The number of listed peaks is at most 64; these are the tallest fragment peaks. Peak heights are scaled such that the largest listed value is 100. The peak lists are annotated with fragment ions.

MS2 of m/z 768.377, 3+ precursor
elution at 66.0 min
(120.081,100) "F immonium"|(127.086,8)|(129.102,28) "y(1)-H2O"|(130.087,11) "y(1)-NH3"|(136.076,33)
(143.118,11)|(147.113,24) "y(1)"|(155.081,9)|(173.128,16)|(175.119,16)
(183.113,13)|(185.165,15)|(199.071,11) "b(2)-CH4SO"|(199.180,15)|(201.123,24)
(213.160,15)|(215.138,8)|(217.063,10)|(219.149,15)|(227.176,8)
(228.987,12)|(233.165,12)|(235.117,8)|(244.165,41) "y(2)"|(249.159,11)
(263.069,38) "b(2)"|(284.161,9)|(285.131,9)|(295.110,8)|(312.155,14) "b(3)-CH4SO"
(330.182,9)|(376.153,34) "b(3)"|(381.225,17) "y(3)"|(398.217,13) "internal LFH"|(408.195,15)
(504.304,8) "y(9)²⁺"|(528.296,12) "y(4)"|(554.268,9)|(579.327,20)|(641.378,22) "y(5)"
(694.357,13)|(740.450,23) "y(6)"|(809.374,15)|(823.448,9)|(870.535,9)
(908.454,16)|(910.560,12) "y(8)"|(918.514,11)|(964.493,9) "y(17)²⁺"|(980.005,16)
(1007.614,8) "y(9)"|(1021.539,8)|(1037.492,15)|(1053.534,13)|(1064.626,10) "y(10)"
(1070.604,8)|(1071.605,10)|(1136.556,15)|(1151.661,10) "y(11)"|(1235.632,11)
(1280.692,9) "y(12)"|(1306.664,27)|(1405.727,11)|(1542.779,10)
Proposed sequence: M(ox)DLFSFHEESGPGLVLFHPK
Reliability: very high, 99%
Modifications: oxidation on M1
Molecular formula: C107H155N25O30S
Calculated monoisotopic mass: 2302.1092 Da
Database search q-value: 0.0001
Neutral mass: 2302.109 Da

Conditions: Sample conditions: organism: Metallosphaera javensis; material: whole cells; treatment: none (host monoculture). Digest: trypsin. Run on Orbitrap Exploris 480, fragmented with HCD.